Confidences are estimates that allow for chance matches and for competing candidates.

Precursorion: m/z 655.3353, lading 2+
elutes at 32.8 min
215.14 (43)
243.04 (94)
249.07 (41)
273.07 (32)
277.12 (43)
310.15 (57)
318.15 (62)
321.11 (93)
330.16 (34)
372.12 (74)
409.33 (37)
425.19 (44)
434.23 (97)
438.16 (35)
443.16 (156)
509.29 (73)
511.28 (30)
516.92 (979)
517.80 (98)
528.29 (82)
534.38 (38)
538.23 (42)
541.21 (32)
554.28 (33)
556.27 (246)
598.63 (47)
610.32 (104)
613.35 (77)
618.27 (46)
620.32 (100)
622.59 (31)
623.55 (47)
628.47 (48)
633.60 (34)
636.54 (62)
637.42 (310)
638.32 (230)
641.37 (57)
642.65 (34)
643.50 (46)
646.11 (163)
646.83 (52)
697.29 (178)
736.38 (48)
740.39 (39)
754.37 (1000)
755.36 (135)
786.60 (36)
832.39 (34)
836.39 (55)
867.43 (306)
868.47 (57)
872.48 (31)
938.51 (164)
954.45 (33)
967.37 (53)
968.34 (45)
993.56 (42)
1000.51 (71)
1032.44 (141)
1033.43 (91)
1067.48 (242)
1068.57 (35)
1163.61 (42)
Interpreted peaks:
310.15	y2
438.16	y3
509.29	y4
610.32	y5
697.29	y6
754.37	y7
867.43	y8
434.23	y8 2+
938.51	y9
1067.48	y10
534.38	y10 2+
243.04	b2
372.12	b3
443.16	b4
556.27	b5
613.35	b6
872.48	b9
1000.51	b10
1163.61	b11
736.38	y7-H2O
425.19	b4-H2O
538.23	b5-H2O
215.14	a2
528.29	a5
646.11	precursor-H2O 2+
755.36	y7 isotope
868.47	y8 isotope
1068.57	y10 isotope
Leading candidate: IEEALGSTAQYK
Match probability: 0.99
Mods: none
Monoisotopic mass: 1308.6561 Da
Error: -0.1 ppm
Intensity explained: 54%
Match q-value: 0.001
Precursor neutral mass: 1308.656 Da
Order taken from the database: I1-E2

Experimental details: The digestion used trypsin. Mass spectrometer: LTQ Orbitrap Velos. Fragmentation method: CID. MS2 resolution: low (0.5 m/z tolerance).